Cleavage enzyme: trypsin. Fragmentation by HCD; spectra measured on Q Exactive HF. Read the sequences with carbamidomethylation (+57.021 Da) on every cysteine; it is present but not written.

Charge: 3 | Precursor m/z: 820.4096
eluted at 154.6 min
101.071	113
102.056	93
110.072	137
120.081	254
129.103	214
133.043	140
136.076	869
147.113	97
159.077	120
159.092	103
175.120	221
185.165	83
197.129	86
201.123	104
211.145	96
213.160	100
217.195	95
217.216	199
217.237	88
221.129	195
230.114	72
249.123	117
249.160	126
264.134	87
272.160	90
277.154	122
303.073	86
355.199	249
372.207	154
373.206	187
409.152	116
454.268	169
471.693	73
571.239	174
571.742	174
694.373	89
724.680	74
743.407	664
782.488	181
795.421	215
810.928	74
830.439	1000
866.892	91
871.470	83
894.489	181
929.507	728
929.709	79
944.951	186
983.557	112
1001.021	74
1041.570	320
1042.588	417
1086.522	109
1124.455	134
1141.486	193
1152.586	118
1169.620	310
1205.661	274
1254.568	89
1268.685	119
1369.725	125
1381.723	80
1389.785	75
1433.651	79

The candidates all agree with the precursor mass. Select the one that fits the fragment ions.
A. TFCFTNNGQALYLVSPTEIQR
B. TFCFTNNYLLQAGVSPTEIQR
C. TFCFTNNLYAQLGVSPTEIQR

Option A: TFCFTNNGQALYLVSPTEIQR. Count of matched b and y ions: 12 for A, 7 for B and 7 for C.

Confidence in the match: 0.99
Matched peaks: 830.439 = y7, 136.076 = Imm-Y, 929.507 = y8, 743.407 = y6, 1042.588 = y9, 1205.661 = y10, 120.081 = Imm-F, 175.120 = y1, 221.129 = a2, 1141.486 = b10, 372.207 = y6²⁺, 133.043 = Imm-C(cam), 1124.455 = b10-NH3, 249.160 = internal LY-CO, 277.154 = internal LY, 249.123 = b2, 409.152 = b3, 101.071 = Imm-Q, 213.160 = internal LV, 102.056 = Imm-E, 1254.568 = b11, 185.165 = internal LV-CO, 1389.785 = y12
Looks chimeric with: SALTVQFVTGTFIEK (2+, m/z 820.95): 147.113 = y1, 159.077 = b2, 272.160 = b3, 373.206 = b4, 1041.570 = y9, 1169.620 = y10, 1268.685 = y11